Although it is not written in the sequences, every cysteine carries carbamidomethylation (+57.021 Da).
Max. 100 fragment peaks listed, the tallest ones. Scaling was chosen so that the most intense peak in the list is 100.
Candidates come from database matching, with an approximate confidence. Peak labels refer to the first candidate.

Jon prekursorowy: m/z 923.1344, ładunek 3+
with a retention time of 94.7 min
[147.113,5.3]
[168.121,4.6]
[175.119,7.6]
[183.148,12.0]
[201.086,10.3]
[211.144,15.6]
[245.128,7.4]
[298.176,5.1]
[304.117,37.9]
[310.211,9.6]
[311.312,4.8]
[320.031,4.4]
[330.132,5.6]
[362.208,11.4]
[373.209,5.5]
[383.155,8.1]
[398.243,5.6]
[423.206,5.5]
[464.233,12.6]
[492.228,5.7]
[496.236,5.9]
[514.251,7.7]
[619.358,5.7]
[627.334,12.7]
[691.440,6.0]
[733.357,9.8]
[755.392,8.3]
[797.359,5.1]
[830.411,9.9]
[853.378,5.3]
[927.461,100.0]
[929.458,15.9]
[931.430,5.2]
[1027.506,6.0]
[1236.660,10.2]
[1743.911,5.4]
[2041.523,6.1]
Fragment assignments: y1 +K 147.113, y7 733.357, y8 +P 830.411, y9 +P 927.461, y9^2 464.233, y12 +PIV 1236.660, b2 +EA 201.086, b3 +E 330.132, b5 +AL 514.251, b6 +L 627.334, b7 +Q 755.392, b4-18 383.155, b5-18 496.236, PI-28 internal 183.148, PI internal 211.144, SPI internal 298.176, PIV internal 310.211, PPPM internal 423.206
Peptide candidates:
1. EAEALLQSMGLTAESPIVPPPMSPSSK (prob. 90%)
Error: -0.2 ppm
Share of listed intensity explained: 62%
Cleavages seen: 10 of 26
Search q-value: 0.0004
Protein's organism: Bos taurus
Order not fixed by the main ion series: E1-A2, A4-L5, S8-S15, P16-V18, P21-S26

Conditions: Sample origin: Bos taurus. The study asks how an enhanced plane of nutrition in early life affects the anterior pituitary proteome of heifer calves. Calves were fed a high or moderate plane of nutrition from 3 to 21 weeks of age. Anterior pituitary tissue was then harvested for label-free proteomics. Peptides were generated by digestion with trypsin. The instrument in this experiment was Q Exactive HF; ions were fragmented by HCD.